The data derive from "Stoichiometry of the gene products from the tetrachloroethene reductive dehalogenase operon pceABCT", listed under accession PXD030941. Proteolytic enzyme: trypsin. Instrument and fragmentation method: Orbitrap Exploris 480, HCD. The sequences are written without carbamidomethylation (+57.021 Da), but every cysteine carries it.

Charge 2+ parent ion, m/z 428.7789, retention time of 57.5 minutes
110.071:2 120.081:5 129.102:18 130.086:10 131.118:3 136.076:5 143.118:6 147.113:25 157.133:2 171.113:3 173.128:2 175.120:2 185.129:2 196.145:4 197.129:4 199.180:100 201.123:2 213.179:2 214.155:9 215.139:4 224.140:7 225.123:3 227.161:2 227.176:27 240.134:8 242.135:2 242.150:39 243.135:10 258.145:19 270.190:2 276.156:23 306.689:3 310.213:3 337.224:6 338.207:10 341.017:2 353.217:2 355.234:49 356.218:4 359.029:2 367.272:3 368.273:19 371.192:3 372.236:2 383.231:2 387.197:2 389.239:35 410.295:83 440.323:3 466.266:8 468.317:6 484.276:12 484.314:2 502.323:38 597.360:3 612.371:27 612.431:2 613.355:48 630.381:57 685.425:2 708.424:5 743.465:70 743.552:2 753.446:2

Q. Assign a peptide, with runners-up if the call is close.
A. ILQLLEK (secure, 99%)

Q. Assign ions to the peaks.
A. 199.180 [a2+], 743.465 [y6+], 630.381 [y5+], 355.234 [b3+], 613.355 [y5-NH3+], 242.150 [internal-LQ], 502.323 [y4+], 389.239 [y3+], 227.176 [b2+], 612.371 [y5-H2O+], 147.113 [y1+], 276.156 [y2+], 258.145 [y2-H2O+], 129.102 [y1-H2O+], 484.276 [internal-QLLE], 338.207 [b3-NH3+], 130.086 [y1-NH3+], 243.135 [internal-LE], 214.155 [internal-LQ-CO], 468.317 [b4+], 337.224 [b3-H2O+], 356.218 [internal-LLE], 215.139 [internal-LE-CO], 306.689 [y5-H2O++], 440.323 [a4+], 225.123 [internal-LE-H2O], 484.314 [y4-H2O+], 372.236 [y6++]

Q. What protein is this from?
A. S1 RNA-binding domain-containing protein (GQ588_12010, A0A857DJ43), residues 241 to 247.

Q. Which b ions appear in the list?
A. b2, b3 and b4.